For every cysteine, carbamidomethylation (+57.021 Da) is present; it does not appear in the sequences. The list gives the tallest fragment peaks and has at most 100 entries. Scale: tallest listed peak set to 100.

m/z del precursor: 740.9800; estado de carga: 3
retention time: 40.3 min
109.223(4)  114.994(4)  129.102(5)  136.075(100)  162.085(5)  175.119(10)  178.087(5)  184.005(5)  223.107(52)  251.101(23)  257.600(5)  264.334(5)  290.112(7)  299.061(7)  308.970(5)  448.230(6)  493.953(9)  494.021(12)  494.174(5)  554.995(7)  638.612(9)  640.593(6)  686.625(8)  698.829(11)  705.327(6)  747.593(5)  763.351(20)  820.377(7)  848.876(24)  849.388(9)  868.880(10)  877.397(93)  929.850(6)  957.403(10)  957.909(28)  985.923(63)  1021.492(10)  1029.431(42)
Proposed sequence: YSGCGGNENNFTSKQECLR
Estimated probability: 0.99
Alternative assignments: none close
Elemental formula: C89H137N29O34S2 | Calculated mass: 2219.9324 Da | Share of listed intensity explained: 77% | Cleavages seen: 12 of 18 | From protein: Tissue factor pathway inhibitor (TFPI, P10646) | Taxon: Homo sapiens | Neutral mass: 2219.918 Da
Assigned peaks: 175.119 = y1+, 448.230 = y3+, 705.327 = y5+, 1021.492 = y8+, 698.829 = y11++, 763.351 = y12++, 820.377 = y13++, 848.876 = y14++, 877.397 = y15++, 957.403 = y16++, 985.923 = y17++, 1029.431 = y18++, 686.625 = y18+++, 251.101 = b2+, 868.880 = y15-NH3++, 290.112 = b3-H2O+, 223.107 = a2+, 136.075 = Imm-Y

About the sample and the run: The sample was sourced from Homo sapiens. Experimental condition: clinical group: acute myeloid leukemia; method: Q Exactive LC-MS/MS. The digesting enzyme was trypsin. Fragmentation method: HCD.